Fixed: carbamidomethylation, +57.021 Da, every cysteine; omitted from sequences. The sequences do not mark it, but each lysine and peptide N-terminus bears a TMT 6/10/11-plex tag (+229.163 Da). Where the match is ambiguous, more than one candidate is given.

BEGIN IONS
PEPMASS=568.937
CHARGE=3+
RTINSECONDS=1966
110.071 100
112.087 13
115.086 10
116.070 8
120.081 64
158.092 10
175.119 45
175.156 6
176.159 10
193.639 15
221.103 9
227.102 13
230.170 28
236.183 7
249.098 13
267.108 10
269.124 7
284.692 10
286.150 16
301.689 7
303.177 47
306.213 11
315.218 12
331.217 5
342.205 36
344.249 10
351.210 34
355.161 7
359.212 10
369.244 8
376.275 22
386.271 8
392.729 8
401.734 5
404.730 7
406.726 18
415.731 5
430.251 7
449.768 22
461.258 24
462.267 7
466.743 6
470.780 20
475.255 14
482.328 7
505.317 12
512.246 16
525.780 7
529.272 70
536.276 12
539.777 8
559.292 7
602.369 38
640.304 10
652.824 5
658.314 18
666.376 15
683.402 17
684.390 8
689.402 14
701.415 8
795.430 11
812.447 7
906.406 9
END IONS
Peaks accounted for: 175.119 = y1+, 303.177 = y2+, 529.272 = y4+, 658.314 = y5+, 386.271 = b1+, 193.639 = b1++, 158.092 = y1-NH3+, 286.150 = y2-NH3+, 512.246 = y4-NH3+, 640.304 = y5-H2O+, 906.406 = y7-H2O+, 482.328 = b2-NH3+, 284.692 = b3-H3PO4++, 683.402 = b4-H3PO4+, 342.205 = b4-H3PO4++, 812.447 = b5-H3PO4+, 406.726 = b5-H3PO4++, 475.255 = b6-H3PO4++, 539.777 = b7-H3PO4++, 652.824 = b9-H3PO4++, 536.276 = precursor-H3PO4+++, 227.102 = int EP, 249.098 = int EH-H2O, 267.108 = int EH, 355.161 = int PEQ, 110.071 = imm(H), 112.087 = imm(R-NH3), 230.170 = cleaved tag
Rank 1: RLS(+79.97)DEHEPEQR - 99%
PTMs: phosphorylation on S3 | Cleavages seen: 5 of 10 | Source protein: Lariat debranching enzyme (DBR1, Q9UK59) | Location: 512-522 | Protein's organism: Homo sapiens | Measured neutral mass: 1703.789 Da | Residues whose order the peaks leave open: L2-H6, P8-E9

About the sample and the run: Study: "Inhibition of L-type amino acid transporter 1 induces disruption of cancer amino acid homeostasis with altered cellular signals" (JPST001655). Species of origin: Homo sapiens. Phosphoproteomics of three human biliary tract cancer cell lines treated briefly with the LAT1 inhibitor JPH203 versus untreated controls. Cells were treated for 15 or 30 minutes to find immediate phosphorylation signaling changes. Sample details: material: biliary tract cancer cells; strain: KKU-100; time: 30 min; extract: Fe(III)-IMAC phosphopeptide enrichment. The proteins underwent trypsin digestion. Spectra from Q Exactive.